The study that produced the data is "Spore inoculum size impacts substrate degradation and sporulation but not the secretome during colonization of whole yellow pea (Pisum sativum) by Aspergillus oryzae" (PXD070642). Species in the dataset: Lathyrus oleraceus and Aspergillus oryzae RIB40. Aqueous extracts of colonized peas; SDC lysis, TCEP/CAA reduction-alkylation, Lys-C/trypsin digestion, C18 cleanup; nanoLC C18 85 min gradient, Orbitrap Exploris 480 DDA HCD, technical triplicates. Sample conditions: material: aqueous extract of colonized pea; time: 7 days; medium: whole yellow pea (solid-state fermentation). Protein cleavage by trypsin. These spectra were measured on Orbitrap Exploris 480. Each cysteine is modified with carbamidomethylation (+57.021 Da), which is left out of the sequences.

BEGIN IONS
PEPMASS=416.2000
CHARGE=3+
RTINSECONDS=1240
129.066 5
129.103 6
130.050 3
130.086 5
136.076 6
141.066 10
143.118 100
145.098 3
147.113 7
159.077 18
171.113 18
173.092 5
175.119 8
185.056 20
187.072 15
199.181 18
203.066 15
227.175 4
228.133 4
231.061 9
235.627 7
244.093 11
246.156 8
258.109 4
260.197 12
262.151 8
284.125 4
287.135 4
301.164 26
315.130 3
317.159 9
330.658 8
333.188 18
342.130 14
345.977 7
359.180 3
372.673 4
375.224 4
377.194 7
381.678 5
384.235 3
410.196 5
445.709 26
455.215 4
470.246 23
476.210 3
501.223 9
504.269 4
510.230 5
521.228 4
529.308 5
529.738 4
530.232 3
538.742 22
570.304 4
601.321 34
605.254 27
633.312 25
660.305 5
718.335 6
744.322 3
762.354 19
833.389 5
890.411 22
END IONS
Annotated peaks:
175.119  y_1 +R
262.151  y_2 +S
333.188  y_3 +A
470.246  y_4 +H
235.627  y_4^2+
633.312  y_5 +Y
317.159  y_5^2+
762.354  y_6 +E
381.678  y_6^2+
833.389  y_7 +A
890.411  y_8 +G
445.709  y_8^2+
510.230  y_9^2+ +E
538.742  y_10^2+ +G
171.113  b_2 +GL
228.133  b_3 +G
372.673  y_6-H2O^2+
501.223  y_9-H2O^2+
529.738  y_10-H2O^2+
530.232  y_10-NH3^2+
143.118  a_2
410.196  prec-H2O^3+
129.066  internal GA
141.066  internal AS-H2O
159.077  internal AS
187.072  internal GE
244.093  internal GEG
258.109  internal EGA
315.130  internal GEGA
136.076  imm Y
Rank 1: GLGEGAEYHASR [99%]
Calculated mass: 1245.5738 Da
Share of listed intensity explained: 59%
Cleavages seen: 10 of 11
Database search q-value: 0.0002
Precursor neutral mass: 1245.578 Da
Residues whose order the peaks leave open: G1-L2